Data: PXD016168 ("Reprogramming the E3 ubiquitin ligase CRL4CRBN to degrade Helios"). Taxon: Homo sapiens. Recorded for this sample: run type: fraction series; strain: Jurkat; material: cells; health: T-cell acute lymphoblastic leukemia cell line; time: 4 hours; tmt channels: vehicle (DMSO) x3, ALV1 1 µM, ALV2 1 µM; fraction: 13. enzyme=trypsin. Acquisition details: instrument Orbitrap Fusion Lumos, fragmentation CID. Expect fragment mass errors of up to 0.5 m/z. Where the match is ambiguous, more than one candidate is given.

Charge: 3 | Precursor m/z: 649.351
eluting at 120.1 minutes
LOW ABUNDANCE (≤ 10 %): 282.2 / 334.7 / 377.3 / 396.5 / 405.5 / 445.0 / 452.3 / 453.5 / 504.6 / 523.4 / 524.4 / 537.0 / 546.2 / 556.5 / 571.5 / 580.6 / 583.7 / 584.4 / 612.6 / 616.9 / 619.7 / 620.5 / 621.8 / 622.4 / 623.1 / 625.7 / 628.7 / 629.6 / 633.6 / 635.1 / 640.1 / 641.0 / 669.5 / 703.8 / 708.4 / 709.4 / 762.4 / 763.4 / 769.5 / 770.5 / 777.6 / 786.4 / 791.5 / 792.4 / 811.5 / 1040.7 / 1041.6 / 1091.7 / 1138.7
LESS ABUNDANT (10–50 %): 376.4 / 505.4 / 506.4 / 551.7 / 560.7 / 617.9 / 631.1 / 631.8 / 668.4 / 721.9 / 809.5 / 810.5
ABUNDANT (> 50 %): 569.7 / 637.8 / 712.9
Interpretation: [TMT6plex]-M[Oxidation]LFATPPSSTYEK[TMT6plex]
Assignment confidence: 0.99
Modified residues: a TMT 6/10/11-plex tag on the N-terminus, oxidation on M1 and a TMT 6/10/11-plex tag on K13
Molecular formula: C83[13C]8H142N16[15N]2O26S
Share of listed intensity explained: 42%
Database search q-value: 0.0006
Measured neutral mass: 1945.031 Da
Residues the ladder does not order: M1-A4, P7-S9
Peak labels: y1 at 376.4, y2 at 505.4, y3 at 668.4, y4 at 769.5, y7 at 1040.7, y8^2+ at 569.7, b4 at 708.4, b5 at 809.5, b5-H2O at 791.5, b10-H2O^2+ at 631.1, y8-H2O^2+ or y8-NH3^2+ at 560.7, y2 iso1 at 506.4, b4 iso1 at 709.4